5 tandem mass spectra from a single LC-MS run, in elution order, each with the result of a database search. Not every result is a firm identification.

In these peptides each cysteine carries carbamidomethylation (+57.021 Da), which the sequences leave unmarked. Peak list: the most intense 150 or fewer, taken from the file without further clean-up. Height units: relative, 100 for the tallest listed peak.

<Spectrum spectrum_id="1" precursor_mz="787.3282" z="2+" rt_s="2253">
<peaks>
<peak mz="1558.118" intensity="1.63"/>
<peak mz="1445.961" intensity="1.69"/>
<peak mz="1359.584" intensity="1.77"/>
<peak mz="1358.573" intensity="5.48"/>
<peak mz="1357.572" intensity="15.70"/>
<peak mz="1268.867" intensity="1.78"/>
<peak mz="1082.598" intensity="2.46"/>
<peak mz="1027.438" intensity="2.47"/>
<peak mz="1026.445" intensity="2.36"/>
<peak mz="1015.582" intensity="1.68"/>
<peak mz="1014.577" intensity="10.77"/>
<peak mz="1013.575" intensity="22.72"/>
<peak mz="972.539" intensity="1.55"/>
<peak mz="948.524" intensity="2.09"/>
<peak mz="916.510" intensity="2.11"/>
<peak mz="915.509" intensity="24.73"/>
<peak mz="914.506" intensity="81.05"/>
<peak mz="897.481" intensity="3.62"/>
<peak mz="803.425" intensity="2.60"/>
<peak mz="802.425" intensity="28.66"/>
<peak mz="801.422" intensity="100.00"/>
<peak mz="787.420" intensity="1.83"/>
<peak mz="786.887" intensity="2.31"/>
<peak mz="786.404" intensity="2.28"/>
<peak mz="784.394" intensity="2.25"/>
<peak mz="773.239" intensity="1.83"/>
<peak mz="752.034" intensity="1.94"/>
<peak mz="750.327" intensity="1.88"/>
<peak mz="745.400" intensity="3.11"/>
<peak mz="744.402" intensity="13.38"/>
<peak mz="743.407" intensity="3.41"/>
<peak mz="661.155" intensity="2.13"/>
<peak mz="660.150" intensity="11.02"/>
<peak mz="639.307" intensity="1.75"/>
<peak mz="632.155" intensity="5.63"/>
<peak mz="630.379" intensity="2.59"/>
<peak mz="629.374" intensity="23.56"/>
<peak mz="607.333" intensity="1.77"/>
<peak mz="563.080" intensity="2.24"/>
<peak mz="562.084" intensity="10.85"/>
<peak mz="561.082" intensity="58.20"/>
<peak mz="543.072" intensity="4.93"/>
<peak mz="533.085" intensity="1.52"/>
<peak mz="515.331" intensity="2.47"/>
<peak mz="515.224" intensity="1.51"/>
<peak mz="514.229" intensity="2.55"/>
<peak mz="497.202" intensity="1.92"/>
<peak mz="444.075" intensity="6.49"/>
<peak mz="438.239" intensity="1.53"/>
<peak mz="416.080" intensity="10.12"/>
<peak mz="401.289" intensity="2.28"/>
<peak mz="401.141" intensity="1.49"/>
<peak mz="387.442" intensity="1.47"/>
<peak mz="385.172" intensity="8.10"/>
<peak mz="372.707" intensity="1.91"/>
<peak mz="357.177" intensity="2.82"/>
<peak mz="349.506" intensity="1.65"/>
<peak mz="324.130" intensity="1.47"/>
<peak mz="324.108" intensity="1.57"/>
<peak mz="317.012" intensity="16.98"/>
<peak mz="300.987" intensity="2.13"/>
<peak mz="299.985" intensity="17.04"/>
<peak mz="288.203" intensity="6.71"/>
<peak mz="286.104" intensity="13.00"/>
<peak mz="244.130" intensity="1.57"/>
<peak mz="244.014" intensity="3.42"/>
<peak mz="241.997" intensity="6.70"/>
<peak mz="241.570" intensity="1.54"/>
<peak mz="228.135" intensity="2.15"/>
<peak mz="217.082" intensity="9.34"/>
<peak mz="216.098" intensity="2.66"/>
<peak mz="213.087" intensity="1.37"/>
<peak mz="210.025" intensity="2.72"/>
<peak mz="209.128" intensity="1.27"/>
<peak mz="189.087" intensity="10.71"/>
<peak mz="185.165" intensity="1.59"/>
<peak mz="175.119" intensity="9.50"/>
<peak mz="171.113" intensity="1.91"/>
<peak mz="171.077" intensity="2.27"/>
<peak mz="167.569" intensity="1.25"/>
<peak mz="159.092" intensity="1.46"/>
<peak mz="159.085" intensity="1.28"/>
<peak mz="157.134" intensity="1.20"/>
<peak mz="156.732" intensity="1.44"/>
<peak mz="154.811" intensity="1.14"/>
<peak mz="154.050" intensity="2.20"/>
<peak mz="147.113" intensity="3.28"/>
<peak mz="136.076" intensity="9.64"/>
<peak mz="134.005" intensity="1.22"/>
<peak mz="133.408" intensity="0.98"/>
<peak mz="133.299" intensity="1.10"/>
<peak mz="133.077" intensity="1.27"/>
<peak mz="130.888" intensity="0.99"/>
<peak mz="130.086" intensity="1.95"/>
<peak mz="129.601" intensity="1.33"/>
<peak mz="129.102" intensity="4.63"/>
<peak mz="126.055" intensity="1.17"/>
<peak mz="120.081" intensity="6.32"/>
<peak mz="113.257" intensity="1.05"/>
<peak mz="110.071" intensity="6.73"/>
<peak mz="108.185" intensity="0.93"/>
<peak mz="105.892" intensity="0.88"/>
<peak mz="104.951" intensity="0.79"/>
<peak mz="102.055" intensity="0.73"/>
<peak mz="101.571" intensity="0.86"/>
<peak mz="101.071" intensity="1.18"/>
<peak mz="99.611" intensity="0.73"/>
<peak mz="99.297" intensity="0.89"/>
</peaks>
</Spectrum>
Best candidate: no peptide assigned

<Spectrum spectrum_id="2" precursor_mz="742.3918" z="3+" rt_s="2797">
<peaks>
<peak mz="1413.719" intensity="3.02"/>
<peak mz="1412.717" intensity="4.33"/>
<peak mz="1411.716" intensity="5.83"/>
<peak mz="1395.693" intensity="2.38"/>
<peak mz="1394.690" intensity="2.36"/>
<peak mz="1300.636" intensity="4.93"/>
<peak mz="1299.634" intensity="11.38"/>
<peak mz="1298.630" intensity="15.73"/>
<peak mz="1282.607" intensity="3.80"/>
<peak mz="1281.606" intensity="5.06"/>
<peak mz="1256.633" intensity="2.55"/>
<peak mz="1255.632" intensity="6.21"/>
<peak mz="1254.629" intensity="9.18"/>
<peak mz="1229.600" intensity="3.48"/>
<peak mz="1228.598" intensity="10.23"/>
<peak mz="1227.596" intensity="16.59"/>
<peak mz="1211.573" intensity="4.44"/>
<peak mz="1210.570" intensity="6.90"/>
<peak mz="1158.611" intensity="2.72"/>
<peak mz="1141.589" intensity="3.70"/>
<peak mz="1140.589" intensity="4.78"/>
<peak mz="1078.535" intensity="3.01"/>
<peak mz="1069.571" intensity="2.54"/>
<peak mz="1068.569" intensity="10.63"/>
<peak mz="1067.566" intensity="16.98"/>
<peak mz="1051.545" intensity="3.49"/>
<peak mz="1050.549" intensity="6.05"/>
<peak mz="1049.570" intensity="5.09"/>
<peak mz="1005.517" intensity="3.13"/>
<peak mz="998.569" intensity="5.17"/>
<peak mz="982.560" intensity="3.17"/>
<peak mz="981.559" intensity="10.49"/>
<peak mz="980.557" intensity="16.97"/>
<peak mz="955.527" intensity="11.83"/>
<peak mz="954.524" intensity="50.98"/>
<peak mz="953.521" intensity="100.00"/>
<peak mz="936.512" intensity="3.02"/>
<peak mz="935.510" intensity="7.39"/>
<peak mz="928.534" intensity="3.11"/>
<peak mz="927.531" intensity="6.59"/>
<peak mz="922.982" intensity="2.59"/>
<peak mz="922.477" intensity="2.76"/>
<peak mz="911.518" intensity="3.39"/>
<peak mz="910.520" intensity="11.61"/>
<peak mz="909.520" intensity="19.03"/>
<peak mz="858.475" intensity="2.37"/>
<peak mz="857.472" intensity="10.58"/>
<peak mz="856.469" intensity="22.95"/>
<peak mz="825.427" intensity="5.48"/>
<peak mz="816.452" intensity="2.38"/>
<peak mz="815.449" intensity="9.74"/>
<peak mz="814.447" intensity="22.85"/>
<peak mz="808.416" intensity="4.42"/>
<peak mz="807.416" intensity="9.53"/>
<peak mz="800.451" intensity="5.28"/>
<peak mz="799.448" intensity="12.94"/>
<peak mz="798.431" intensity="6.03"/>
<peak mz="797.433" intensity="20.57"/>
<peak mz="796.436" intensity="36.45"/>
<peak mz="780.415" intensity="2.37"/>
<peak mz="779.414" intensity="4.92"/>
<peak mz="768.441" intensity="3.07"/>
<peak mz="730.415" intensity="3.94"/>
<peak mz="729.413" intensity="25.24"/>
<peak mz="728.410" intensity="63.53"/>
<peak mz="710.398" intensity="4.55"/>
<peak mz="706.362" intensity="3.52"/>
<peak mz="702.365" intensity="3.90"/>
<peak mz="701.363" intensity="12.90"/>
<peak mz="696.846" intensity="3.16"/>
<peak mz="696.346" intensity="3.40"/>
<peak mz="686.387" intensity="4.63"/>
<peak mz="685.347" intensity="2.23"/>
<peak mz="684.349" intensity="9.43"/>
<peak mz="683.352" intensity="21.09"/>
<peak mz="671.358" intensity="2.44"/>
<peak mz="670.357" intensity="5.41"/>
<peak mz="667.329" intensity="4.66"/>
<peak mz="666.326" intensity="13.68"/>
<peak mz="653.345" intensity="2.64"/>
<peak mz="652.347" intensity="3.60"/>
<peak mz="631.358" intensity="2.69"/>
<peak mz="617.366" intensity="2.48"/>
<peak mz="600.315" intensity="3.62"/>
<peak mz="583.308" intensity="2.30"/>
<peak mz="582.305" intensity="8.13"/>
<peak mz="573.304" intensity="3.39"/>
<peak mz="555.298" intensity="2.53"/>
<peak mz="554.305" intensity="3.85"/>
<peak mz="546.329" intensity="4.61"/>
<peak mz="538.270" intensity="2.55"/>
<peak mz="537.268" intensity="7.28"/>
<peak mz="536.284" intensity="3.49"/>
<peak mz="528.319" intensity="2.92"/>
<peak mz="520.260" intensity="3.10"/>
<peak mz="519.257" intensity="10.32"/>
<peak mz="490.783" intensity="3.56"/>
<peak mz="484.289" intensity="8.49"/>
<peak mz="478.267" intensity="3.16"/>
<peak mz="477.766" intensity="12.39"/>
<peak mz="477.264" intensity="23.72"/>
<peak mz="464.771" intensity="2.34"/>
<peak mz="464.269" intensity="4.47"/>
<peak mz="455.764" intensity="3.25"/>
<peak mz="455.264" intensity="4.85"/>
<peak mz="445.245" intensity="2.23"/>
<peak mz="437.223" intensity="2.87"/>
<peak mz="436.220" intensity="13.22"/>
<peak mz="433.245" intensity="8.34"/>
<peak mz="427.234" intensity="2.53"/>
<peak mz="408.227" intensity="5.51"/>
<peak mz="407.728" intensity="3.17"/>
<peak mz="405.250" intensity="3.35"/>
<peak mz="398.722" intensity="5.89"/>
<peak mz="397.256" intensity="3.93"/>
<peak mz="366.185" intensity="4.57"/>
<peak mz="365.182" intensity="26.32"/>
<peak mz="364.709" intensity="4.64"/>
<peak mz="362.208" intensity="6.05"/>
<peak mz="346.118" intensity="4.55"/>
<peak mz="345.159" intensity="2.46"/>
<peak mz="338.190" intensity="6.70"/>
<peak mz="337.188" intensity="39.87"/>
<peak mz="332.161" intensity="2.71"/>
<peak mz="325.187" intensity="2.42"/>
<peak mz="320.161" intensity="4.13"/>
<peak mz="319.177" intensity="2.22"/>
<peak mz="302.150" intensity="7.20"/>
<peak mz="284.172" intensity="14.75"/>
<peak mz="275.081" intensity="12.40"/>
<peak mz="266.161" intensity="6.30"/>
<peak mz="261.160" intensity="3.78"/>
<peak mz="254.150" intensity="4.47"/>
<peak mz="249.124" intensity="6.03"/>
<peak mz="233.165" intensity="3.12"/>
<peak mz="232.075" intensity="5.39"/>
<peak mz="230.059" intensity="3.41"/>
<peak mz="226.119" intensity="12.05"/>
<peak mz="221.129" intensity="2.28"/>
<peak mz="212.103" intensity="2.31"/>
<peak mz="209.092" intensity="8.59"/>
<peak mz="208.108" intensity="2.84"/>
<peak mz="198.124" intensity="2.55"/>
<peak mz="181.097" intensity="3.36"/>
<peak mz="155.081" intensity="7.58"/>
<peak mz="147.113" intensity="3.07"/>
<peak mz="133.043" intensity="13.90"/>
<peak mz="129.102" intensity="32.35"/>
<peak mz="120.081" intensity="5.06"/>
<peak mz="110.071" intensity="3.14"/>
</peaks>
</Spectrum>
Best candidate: QPGVATFILACNPGAPFSLHK
Certainty: confident
Error: +3.3 ppm
Share of listed intensity explained: 81%
Assigned peaks:
- H immonium, 110.071
- F immonium, 120.081
- y1-H2O, 129.102
- C(cam) immonium, 133.043
- y1, 147.113
- internal PG, 155.081
- a2, 198.124
- b2-H2O, 208.108
- b2-NH3, 209.092
- internal NP, 212.103
- internal TF-CO, 221.129
- b2, 226.119
- internal AC, 232.075
- internal FI-CO, 233.165
- internal TF, 249.124
- internal PGV, 254.150
- internal FI, 261.160
- y2-H2O, 266.161
- internal CN, 275.081
- y2, 284.172
- internal ATF-H2O, 302.150
- internal ATF, 320.161
- internal PGVA, 325.187
- internal PFS, 332.161
- internal LAC, 345.159
- internal ACN, 346.118
- internal TFI, 362.208
- y6++, 364.709
- b4-NH3, 365.182
- b4-NH3 M+1, 366.185
- y3, 397.256
- internal ATFI, 433.245
- b5-NH3, 436.220
- b5-NH3 M+1, 437.223
- internal PFSL, 445.245
- y9++, 477.264
- y9++ M+1, 477.766
- y9++ M+2, 478.267
- y4, 484.289
- b6-H2O, 536.284
- b6-NH3, 537.268
- b6-NH3 M+1, 538.270
- internal PGVATF, 573.304
- internal PFSLH, 582.305
- internal PFSLH M+1, 583.308
- y5, 631.358
- b7-H2O, 683.352
- b7, 701.363
- b7 M+1, 702.365
- y13++, 706.362
- y6-H2O, 710.398
- y6, 728.410
- y6 M+1, 729.413
- y6 M+2, 730.415
- b8-H2O, 796.436
- b8-H2O M+1, 797.433
- b8-H2O M+2, 798.431
- y7, 799.448
- y7 M+1, 800.451
- b8, 814.447
- b8 M+1, 815.449
- b8 M+2, 816.452
- y8, 856.469
- y8 M+1, 857.472
- y8 M+2, 858.475
- b9-H2O, 909.520
- b9-H2O M+1, 910.520
- b9-H2O M+2, 911.518
- y17++, 922.477
- y17++ M+1, 922.982
- b9, 927.531
- b9 M+1, 928.534
- y9-H2O, 935.510
- y9-H2O M+1, 936.512
- y9, 953.521
- y9 M+1, 954.524
- y9 M+2, 955.527
- b10-H2O, 980.557
- b10-H2O M+1, 981.559
- b10-H2O M+2, 982.560
- b10, 998.569
- y10, 1067.566
- y10 M+1, 1068.569
- y10 M+2, 1069.571
- b11-H2O, 1140.589
- b11-H2O M+1, 1141.589
- y11-NH3, 1210.570
- y11-NH3 M+1, 1211.573
- y11, 1227.596
- y11 M+1, 1228.598
- y11 M+2, 1229.600
- b12-H2O, 1254.629
- b12-H2O M+1, 1255.632
- b12-H2O M+2, 1256.633
- y12-NH3, 1281.606
- y12-NH3 M+1, 1282.607
- y12, 1298.630
- y12 M+1, 1299.634
- y12 M+2, 1300.636
- y13-NH3, 1394.690
- y13-NH3 M+1, 1395.693
- y13, 1411.716
- y13 M+1, 1412.717
- y13 M+2, 1413.719

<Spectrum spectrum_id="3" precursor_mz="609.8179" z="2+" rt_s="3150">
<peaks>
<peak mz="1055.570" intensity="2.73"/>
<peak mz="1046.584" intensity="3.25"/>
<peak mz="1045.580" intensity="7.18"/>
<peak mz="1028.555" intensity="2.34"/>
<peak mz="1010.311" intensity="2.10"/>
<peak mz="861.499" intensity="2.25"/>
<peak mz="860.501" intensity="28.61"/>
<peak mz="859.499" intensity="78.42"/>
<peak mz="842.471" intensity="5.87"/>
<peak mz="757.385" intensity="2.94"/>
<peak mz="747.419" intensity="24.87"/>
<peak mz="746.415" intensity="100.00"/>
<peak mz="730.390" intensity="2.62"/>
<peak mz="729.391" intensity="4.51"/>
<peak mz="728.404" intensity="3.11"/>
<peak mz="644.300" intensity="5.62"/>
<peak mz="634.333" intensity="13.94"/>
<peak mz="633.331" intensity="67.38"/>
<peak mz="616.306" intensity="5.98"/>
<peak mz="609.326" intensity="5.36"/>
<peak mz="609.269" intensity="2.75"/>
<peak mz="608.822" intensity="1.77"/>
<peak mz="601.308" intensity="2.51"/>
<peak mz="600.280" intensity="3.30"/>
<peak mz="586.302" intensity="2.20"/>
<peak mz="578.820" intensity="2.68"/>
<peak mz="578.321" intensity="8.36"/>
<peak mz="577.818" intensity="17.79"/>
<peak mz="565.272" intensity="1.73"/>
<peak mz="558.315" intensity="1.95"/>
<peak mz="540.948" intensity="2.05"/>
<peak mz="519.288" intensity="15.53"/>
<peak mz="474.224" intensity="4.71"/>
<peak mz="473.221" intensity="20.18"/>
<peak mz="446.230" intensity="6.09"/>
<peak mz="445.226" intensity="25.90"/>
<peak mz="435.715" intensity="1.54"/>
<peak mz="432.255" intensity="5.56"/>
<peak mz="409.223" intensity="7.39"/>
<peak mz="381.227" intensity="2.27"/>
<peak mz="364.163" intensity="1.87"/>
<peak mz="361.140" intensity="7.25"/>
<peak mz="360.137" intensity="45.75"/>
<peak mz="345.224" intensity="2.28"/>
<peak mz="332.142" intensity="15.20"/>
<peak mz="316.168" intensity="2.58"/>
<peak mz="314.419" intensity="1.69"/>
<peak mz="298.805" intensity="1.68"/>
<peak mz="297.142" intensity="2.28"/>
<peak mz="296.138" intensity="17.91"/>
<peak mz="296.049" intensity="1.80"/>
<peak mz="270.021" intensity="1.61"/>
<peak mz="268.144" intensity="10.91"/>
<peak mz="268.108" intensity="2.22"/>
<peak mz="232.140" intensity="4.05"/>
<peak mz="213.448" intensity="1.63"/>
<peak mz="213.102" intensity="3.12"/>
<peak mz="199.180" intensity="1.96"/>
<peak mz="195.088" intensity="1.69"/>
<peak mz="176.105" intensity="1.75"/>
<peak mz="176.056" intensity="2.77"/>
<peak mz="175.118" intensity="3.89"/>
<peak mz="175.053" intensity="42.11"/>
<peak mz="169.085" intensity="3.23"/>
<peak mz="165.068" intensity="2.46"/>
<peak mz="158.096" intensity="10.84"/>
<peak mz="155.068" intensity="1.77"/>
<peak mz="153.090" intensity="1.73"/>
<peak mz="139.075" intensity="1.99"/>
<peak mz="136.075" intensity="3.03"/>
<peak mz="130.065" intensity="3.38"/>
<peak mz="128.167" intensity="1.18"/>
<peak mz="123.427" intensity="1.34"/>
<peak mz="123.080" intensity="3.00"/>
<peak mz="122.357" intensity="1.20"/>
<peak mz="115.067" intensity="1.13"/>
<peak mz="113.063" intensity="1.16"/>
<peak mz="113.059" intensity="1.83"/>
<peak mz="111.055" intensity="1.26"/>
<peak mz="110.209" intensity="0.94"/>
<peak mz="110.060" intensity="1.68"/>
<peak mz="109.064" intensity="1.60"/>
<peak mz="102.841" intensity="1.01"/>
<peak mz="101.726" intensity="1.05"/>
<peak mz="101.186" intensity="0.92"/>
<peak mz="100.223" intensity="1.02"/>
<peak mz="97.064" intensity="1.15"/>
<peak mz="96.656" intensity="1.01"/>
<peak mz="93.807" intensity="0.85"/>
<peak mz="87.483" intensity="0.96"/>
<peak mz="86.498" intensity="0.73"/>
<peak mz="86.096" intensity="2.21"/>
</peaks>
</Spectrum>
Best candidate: [+42.0106]-MWLINSSIGR
Certainty: confident
Error: -1.2 ppm
Share of listed intensity explained: 70%
Assigned peaks:
- L/I immonium, 86.096
- y1, 175.118
- y2, 232.140
- a2, 332.142
- y3, 345.224
- b2, 360.137
- b2 M+1, 361.140
- y4, 432.255
- a3, 445.226
- a3 M+1, 446.230
- b3, 473.221
- b3 M+1, 474.224
- y5, 519.288
- b4, 586.302
- parent-NH3++, 601.308
- y6-NH3, 616.306
- y6, 633.331
- y6 M+1, 634.333
- y7-H2O, 728.404
- y7-NH3, 729.391
- y7-NH3 M+1, 730.390
- y7, 746.415
- y7 M+1, 747.419
- y8-NH3, 842.471
- y8, 859.499
- y8 M+1, 860.501
- y8 M+2, 861.499
- y9-NH3, 1028.555
- y9, 1045.580
- y9 M+1, 1046.584

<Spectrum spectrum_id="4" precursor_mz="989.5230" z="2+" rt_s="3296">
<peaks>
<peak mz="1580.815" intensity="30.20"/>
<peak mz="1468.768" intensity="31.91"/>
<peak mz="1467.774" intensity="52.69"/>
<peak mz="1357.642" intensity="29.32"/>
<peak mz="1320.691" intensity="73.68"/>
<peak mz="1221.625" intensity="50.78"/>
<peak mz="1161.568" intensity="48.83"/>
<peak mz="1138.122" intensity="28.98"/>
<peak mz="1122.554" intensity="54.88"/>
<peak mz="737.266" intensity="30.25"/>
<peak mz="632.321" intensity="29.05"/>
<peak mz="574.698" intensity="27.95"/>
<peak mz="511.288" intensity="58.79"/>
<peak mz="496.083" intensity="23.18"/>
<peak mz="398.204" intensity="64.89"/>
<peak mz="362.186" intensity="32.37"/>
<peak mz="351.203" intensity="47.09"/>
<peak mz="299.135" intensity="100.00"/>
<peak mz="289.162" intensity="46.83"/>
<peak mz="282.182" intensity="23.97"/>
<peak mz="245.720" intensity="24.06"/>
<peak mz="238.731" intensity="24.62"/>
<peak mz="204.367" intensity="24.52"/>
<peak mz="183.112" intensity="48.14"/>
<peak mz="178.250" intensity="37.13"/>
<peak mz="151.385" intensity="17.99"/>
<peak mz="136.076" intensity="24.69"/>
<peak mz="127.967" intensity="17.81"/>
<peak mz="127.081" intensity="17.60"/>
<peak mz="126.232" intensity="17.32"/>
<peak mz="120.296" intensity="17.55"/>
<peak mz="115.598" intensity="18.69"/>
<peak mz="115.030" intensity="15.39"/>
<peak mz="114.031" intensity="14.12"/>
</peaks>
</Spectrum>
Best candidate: unknown

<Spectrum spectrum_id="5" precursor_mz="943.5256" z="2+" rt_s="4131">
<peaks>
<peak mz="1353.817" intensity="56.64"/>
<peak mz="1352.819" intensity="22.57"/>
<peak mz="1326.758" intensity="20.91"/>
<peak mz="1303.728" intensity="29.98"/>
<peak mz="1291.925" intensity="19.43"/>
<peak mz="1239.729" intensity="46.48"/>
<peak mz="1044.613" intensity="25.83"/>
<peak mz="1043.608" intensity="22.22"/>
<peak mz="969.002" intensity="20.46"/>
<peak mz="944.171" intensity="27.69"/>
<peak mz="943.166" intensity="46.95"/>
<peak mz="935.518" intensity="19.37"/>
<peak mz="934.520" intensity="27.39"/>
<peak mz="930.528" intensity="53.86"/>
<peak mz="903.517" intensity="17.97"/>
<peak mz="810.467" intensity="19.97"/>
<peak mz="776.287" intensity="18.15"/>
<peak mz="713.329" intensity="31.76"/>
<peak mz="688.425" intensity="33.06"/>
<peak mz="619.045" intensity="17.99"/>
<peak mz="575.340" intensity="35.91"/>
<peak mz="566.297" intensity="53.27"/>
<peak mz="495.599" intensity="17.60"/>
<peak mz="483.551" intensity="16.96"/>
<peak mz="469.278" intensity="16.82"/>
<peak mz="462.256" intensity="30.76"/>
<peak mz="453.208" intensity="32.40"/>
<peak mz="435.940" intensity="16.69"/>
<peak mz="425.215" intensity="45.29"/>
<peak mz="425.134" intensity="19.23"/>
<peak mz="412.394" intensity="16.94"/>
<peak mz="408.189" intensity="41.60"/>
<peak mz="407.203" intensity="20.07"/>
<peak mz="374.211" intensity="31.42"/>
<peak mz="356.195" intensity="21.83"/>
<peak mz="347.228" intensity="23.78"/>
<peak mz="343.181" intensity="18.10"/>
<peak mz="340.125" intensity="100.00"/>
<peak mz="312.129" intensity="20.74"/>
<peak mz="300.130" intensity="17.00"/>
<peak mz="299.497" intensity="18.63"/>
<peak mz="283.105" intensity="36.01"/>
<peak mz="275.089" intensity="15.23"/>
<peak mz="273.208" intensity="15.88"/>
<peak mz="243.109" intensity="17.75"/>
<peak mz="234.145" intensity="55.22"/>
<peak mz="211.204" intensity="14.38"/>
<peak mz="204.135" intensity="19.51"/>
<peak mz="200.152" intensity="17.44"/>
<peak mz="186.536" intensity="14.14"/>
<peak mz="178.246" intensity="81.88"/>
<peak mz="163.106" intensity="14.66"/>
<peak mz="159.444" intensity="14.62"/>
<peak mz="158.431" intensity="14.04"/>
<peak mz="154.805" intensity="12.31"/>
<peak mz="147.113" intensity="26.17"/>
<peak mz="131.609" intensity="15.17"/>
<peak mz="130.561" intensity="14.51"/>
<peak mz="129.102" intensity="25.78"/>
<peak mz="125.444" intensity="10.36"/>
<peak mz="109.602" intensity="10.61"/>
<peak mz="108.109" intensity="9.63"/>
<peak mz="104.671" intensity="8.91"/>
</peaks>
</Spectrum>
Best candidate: QGNGLLM[+15.9949]LINQLLDISK
Certainty: confident
Error: +1.3 ppm
Share of listed intensity explained: 48%
Assigned peaks:
- y1-H2O, 129.102
- y1, 147.113
- y2, 234.145
- b3-NH3, 283.105
- b3, 300.130
- b4-NH3, 340.125
- y3, 347.228
- internal INQ, 356.195
- internal LLM[+15.9949], 374.211
- b5-NH3, 453.208
- y4, 462.256
- internal LINQ, 469.278
- b6-NH3, 566.297
- y5, 575.340
- y6, 688.425
- b7-NH3, 713.329
- y8, 930.528
- parent-H2O++, 934.520
- y9, 1043.608
- y9 M+1, 1044.613
- y11-CH4SO, 1239.729
- y11, 1303.728
- y12-CH4SO, 1352.819

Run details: The sample under study is from Prevotella intermedia ATCC 25611 = DSM 20706. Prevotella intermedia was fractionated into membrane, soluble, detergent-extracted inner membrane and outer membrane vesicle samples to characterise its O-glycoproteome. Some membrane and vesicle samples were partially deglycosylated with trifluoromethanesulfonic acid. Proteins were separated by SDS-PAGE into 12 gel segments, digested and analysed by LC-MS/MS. The sample: strain: ATCC 25611. Peptides were generated by digestion with trypsin. Note that the instrument was Orbitrap Fusion Lumos.